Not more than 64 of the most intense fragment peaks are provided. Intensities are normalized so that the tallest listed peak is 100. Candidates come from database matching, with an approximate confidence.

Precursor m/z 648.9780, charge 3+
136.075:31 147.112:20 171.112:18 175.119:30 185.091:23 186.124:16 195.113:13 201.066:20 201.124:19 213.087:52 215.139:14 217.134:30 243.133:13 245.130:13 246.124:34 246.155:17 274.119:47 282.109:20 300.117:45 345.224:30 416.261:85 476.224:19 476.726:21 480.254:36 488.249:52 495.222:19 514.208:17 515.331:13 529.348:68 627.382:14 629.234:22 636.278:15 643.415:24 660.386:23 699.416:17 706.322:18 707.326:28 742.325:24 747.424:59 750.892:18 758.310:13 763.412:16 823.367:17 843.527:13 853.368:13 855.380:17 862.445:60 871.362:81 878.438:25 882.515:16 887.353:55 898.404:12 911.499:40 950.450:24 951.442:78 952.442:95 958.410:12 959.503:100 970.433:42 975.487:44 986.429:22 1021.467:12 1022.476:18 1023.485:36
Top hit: SASMHDLEVPDSM[+15.9949]LAVAR (0.90); else SASM[+15.9949]HDLEVPDSMLAVAR (0.10)
The peaks do not settle the modification site.
Modified residues: oxidation on M13; Formula: C80H133N23O29S2; Precursor mass error: +2.1 ppm; Bond coverage: 12 of 17; Protein match: D-3-phosphoglycerate dehydrogenase (pdxB, B0MCE6); Measured neutral mass: 1943.912 Da; Order not fixed by the main ion series: S1-H5, S12-M13
Interpreted peaks (first sequence): 175.119 y(1) | 246.155 y(2) | 345.224 y(3) | 416.261 y(4) | 529.348 y(5) | 763.412 y(7) | 878.438 y(8) | 975.487 y(9) | 488.249 y(9) 2+ | 514.208 b(5) | 629.234 b(6) | 742.325 b(7) | 871.362 b(8) | 970.433 b(9) | 699.416 y(7)-CH4SO | 911.499 y(9)-CH4SO | 282.109 int(PDS-H2O) | 300.117 int(PDS) | 495.222 int(HDLE)

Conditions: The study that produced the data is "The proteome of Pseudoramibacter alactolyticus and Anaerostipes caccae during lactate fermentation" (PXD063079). The study covers Anaerostipes caccae and Pseudoramibacter alactolyticus. Experimental condition: material: cells; time: mid-exponential phase. Digestion of the proteins employed trypsin. Instrument: Q Exactive; fragmentation: HCD.